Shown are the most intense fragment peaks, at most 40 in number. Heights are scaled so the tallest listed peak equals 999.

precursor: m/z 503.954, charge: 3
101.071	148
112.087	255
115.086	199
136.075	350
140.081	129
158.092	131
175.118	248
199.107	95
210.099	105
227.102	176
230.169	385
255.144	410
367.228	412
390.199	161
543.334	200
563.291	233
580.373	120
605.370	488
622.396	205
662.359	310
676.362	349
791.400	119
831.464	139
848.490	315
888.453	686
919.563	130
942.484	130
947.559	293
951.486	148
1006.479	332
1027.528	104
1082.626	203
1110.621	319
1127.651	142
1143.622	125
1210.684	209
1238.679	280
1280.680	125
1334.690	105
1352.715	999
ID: (tmt)-HVRPEVYQPR
How sure: firm, 99%
Modified residues: a TMT 6/10/11-plex tag on the N-terminus
Monoisotopic mass: 1508.8415 Da
Explained intensity: 68%
Cleavages seen: 8 of 9
From protein: Gelsolin-like domain-containing protein (NEMVEDRAFT_v1g177729, A7RGU9)
Location: 158-167
Taxon: Nematostella vectensis
Precursor neutral mass: 1508.840 Da
Residues the ladder does not order: V2-R3
Matched peaks:
101.071: imm Q
112.087: imm R-NH3
136.075: imm Y
158.092: y1-NH3
175.118: y1
199.107: internal PE-CO
227.102: internal PE
230.169: whole tag
255.144: y2-NH3
367.228: b1
563.291: y4
605.370: b3-NH3
622.396: b3
662.359: y5
791.400: y6
831.464: b5-NH3
848.490: b5
888.453: y7
919.563: a6
947.559: b6
1027.528: y8-NH3
1082.626: a7
1110.621: b7
1143.622: y9
1210.684: a8
1238.679: b8

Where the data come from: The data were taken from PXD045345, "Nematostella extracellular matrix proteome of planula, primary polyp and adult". The sample under study is from Nematostella vectensis. Recorded for this sample: material: decellularized mesoglea (extracellular matrix). Proteins were subjected to digestion with trypsin. Instrument | Q Exactive.